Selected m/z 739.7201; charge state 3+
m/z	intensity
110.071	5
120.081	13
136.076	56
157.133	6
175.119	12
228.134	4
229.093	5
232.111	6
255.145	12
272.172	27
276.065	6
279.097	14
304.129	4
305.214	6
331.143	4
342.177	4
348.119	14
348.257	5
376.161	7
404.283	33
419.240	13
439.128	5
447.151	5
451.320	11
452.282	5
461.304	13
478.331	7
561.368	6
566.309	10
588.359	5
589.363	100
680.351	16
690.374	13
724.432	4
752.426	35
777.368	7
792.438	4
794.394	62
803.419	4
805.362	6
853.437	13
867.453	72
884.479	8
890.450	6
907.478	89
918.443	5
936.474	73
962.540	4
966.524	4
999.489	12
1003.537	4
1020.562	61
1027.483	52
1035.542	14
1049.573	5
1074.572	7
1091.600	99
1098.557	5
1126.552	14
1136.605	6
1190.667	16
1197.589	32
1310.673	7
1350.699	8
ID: (+304.21)-VGQYDC(+57.02)VAIINNFFPR, 0.99
Monoisotopic mass: 2216.1373 Da
Explained intensity: 80%
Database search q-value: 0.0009
Source protein: Ankyrin repeat and MYND domain containing 2 (Ankmy2, A0ABK0LW01)
Protein positions: 187-202
Neutral mass: 2216.138 Da
Peptide ends: one end was not made by the enzyme
Stretches of unproven order: none
Labelled peaks: 175.119: y(1); 272.172: y(2); 419.240: y(3); 566.309: y(4); 680.351: y(5); 794.394: y(6); 907.478: y(7); 1020.562: y(8); 1091.600: y(9); 1190.667: y(10); 1350.699: y(11); 404.283: b(1); 461.304: b(2); 589.363: b(3); 752.426: b(4); 867.453: b(5); 1027.483: b(6); 1126.552: b(7); 1197.589: b(8); 1310.673: b(9); 255.145: y(2)-NH3; 777.368: y(6)-NH3; 890.450: y(7)-NH3; 1003.537: y(8)-NH3; 1074.572: y(9)-NH3; 561.368: a(3); 724.432: a(4); 999.489: a(6); 1098.557: a(7); 228.134: internal IN; 229.093: internal NN; 276.065: internal DC(+57.02); 279.097: internal YD; 331.143: internal C(+57.02)VA; 342.177: internal INN; 376.161: internal NNF; 439.128: internal YDC(+57.02); 120.081: imm. F; 136.076: imm. Y; 305.214: cleaved tag

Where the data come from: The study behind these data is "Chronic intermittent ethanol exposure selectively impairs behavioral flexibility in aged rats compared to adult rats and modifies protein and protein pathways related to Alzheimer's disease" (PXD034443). The sample under study is from Rattus norvegicus. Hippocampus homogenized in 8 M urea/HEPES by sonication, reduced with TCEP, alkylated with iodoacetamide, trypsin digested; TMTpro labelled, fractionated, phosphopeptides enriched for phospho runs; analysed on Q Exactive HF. Conditions of this sample: material: hippocampus; time: young adult (8 weeks old at start); tmt mix: ethanol gavage and water gavage rats; fraction: 15. Digestion protease: trypsin. The instrument used was Q Exactive HF.